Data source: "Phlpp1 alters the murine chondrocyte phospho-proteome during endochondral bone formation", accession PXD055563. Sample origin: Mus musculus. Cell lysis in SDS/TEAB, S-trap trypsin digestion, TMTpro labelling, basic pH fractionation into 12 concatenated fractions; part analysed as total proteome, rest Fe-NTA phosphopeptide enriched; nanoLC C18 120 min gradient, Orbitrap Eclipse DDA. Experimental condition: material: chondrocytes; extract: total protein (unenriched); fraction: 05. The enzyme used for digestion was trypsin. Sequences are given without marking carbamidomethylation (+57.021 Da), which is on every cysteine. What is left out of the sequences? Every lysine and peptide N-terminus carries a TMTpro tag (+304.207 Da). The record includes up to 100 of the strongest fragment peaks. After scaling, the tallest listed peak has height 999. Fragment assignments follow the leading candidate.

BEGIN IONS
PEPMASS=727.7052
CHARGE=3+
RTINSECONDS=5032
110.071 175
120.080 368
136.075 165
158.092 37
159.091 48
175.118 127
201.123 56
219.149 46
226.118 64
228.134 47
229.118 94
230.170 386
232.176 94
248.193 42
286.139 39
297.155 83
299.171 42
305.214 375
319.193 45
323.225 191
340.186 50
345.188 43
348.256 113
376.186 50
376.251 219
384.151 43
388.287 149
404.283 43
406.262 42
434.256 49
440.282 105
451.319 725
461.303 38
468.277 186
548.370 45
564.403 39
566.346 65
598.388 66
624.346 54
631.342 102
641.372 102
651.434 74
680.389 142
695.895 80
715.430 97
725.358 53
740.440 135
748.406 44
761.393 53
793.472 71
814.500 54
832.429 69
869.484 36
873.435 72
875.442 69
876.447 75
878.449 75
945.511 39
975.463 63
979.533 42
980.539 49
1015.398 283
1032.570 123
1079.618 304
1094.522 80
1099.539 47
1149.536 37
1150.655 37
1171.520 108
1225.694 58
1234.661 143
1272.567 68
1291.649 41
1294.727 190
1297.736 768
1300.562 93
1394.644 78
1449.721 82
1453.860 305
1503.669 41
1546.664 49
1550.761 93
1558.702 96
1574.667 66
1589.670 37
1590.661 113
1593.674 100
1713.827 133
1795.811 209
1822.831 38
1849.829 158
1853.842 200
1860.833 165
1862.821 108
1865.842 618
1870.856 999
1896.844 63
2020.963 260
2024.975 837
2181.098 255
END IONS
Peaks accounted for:
  451.319 y1
  564.403 y2
  651.434 y3
  1032.570 y6
  1291.649 y9
  1449.721 y11
  725.358 y11(2+)
  1550.761 y12
  1713.827 y13
  468.277 b1
  631.342 b2
  1149.536 b8
  1300.562 b9
  440.282 a1
  1272.567 a9
  2181.098 precursor
  136.075 immonium Y
  305.214 whole tag
Call: YYTSASGDEMVSLK with a sodium ion in place of a proton (+21.982 Da) (unlocalised) (confidence 40%); else something unlisted (confidence 60%)
Observed mass: 2180.094 Da